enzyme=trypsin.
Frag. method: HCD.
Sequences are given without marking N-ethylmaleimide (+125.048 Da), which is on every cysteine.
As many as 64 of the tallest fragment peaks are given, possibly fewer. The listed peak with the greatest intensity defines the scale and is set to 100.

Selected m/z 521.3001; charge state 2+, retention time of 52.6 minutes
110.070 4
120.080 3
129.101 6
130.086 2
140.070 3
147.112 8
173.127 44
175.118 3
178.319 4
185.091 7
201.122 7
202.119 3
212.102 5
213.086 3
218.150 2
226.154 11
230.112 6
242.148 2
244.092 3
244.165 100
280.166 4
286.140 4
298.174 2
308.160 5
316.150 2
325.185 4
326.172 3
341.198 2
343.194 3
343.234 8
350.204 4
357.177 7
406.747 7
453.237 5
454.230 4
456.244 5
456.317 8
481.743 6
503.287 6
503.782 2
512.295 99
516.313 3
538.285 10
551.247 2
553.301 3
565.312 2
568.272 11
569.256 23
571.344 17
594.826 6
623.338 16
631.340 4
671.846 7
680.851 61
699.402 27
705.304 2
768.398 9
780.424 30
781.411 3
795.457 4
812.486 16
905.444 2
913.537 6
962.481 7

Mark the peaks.
y1-H2O 129.101 | y1-NH3 130.086 | y1 147.112 | a2 202.119 | b2-H2O 212.102 | b2-NH3 213.086 | y2-H2O 226.154 | b2 230.112 | internal-IQ 242.148 | internal-QD 244.092 | y2 244.165 | b3-H2O 325.185 | b3-NH3 326.172 | y6-H2O++ 341.198 | b3 343.194 | y3 343.234 | y6++ 350.204 | internal-IQD 357.177 | y7++ 406.747 | b4-NH3 454.230 | internal-QDLV 456.244 | y4 456.317 | precursor-H2O++ 512.295 | b5-H2O 568.272 | b5-NH3 569.256 | y5 571.344 | y6 699.402 | b7-H2O 780.424 | b7-NH3 781.411 | y7-NH3 795.457 | y7 812.486 | y8 913.537

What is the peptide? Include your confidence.
1) QTIQDLVPK (prob. 99%)
Probable second peptide in the scan: SIDGLLGHHDLVER (3+), giving y1 175.118 | b2 201.122 | b3 316.150 | y4 516.313 | y5 631.340 | y6 768.398 | y8 962.481